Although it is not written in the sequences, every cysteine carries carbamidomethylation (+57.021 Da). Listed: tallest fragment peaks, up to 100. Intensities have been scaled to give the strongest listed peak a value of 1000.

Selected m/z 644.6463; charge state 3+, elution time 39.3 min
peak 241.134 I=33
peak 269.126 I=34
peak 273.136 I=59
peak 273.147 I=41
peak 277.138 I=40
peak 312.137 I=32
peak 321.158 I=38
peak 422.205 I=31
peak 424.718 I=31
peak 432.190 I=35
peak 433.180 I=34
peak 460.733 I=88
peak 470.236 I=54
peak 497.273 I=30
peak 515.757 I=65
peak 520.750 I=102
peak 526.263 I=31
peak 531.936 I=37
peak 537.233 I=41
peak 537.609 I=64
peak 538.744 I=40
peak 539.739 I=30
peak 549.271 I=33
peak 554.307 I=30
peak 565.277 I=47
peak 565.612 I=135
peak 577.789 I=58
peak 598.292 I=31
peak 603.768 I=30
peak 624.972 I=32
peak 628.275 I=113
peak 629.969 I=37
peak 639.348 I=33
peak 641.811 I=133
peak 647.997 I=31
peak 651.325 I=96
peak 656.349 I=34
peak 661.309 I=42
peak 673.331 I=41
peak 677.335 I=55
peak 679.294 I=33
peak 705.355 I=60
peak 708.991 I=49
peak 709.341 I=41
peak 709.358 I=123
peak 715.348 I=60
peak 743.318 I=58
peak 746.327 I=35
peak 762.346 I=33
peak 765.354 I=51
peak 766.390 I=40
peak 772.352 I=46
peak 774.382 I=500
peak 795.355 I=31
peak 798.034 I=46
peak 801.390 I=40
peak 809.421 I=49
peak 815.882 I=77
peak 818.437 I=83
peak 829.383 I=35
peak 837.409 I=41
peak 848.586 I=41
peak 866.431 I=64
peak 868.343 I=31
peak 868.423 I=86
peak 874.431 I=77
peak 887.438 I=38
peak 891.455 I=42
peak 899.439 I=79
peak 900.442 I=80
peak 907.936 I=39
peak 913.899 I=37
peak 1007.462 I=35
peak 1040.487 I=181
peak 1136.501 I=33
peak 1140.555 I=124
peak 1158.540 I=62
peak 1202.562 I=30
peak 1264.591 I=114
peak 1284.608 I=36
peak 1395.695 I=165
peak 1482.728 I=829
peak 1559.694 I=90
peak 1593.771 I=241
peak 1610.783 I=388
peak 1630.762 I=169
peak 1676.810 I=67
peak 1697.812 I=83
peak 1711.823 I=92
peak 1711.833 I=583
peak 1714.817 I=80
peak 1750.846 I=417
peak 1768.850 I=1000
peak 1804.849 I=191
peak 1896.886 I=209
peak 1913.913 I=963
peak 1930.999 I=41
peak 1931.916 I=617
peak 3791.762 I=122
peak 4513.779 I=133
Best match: YGTQSIEIHEPQCLEK
ID confidence: 99%
Modifications: only the fixed ones; Molecular formula: C83H130N22O29S; Monoisotopic mass: 1930.9095 Da; Mass error: +3.9 ppm; Bonds covered: 11 of 15; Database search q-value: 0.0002
Fragment annotation:
432.190 → b4-H2O
433.180 → b4-NH3
520.750 → y8++
537.233 → b5
549.271 → y4
628.275 → internal-PQCLE
641.811 → y10++
677.335 → y5
772.352 → b13++
774.382 → y6
874.431 → b8-H2O
1040.487 → y8
1158.540 → b10
1264.591 → y10-H2O
1395.695 → y11
1482.728 → y12
1593.771 → y13-NH3
1610.783 → y13
1711.833 → y14
1750.846 → y15-H2O
1768.850 → y15
1931.916 → p

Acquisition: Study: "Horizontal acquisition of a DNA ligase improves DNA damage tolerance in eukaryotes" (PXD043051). Taxon: Adineta vaga. Experimental condition: material: whole animal soluble protein extract. The digesting enzyme was trypsin. The instrument used was timsTOF Pro.